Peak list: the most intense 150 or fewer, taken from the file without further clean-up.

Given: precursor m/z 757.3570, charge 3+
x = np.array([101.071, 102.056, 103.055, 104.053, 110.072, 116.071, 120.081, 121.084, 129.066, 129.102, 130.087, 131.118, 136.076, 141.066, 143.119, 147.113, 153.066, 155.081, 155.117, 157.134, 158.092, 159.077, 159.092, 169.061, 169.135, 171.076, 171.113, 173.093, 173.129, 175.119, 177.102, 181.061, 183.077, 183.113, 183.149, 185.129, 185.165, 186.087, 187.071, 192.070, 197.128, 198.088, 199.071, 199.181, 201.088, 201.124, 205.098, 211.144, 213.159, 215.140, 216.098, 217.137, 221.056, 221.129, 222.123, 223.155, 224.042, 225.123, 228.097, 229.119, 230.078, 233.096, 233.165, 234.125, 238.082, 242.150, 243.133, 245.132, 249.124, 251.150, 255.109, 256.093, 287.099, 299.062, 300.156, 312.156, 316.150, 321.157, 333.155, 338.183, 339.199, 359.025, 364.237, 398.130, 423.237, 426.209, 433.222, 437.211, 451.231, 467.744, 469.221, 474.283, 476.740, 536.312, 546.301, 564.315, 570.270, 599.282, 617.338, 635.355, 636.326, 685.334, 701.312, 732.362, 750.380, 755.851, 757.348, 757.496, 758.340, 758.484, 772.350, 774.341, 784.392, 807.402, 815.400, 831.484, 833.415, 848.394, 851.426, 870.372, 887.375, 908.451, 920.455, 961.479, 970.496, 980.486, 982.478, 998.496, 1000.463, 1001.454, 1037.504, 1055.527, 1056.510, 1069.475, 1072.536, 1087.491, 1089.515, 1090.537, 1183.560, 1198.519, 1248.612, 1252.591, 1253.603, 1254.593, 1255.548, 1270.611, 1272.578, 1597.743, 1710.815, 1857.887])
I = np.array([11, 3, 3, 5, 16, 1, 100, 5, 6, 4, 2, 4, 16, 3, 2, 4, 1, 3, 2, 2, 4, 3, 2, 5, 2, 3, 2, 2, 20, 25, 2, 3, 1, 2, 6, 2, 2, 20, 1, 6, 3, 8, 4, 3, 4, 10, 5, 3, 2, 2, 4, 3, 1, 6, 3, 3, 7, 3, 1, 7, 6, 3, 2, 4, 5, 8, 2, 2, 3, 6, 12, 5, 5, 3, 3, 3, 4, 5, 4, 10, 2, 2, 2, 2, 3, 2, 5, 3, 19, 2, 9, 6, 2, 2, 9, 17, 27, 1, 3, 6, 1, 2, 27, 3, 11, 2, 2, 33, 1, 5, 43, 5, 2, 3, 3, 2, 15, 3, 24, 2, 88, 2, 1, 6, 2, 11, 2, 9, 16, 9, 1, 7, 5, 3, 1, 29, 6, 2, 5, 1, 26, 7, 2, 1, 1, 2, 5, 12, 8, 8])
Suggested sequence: EAIHIADTFGQSLDAMTMYR
Estimated probability: 99%
PTMs: none
Chemical formula: C98H152N26O32S2
Calculated mass: 2269.0507 Da
Error: -0.7 ppm
Share of listed intensity explained: 69%
Backbone bonds with an ion: 17 of 19
Protein's organism: Bacillus subtilis
Precursor neutral mass: 2269.049 Da
Stretches of unproven order: E1-A2, I3-H4
Fragment ions: imm. Q (101.071), a1 (102.056), imm. M (104.053), imm. H (110.072), imm. F (120.081), imm. F 13C (121.084), imm. Y (136.076), int. AI-CO (157.134), y1-NH3 (158.092), int. AD-CO (159.077), a2 (173.093), int. SL-CO (173.129), y1 (175.119), int. FG-CO (177.102), b2-H2O (183.077), int. SL-H2O (183.113), int. AI (185.129), int. GQ (186.087), int. AD (187.071), int. QS-H2O (198.088), b2 (201.088), int. SL (201.124), int. FG (205.098), int. QS (216.098), int. TF-CO (221.129), int. IH-CO (223.155), int. LD (229.119), int. MT (233.096), int. TF (249.124), int. IH (251.150), int. IAD (300.156), int. SLD (316.150), y2-NH3 (321.157), int. FGQ (333.155), y2 (338.183), int. IHI (364.237), a4 (423.237), b4-H2O (433.222), int. HIAD (437.211), b4 (451.231), y3 (469.221), b5-H2O (546.301), b5 (564.315), y4 (570.270), b6-H2O (617.338), b6 (635.355), y5 (701.312), b7-H2O (732.362), b7 (750.380), y6 (772.350), b8-H2O (833.415), b8 (851.426), y7 (887.375), a9 (970.496), b9-H2O (980.486), b9 (998.496), y8 (1000.463), b10-H2O (1037.504), b10 (1055.527), y9-H2O (1069.475), y9 (1087.491), y10-NH3 (1198.519), b12-H2O (1252.591), b12-H2O 13C (1253.603), y11-NH3 (1255.548), b12 (1270.611), y11 (1272.578)

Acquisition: This sample is of Bacillus subtilis subsp. subtilis str. 168 origin. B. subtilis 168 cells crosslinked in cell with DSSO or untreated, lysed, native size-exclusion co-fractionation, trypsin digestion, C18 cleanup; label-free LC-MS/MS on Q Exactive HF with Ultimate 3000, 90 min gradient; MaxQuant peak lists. Sample conditions: strain: 168. The digest was prepared with trypsin.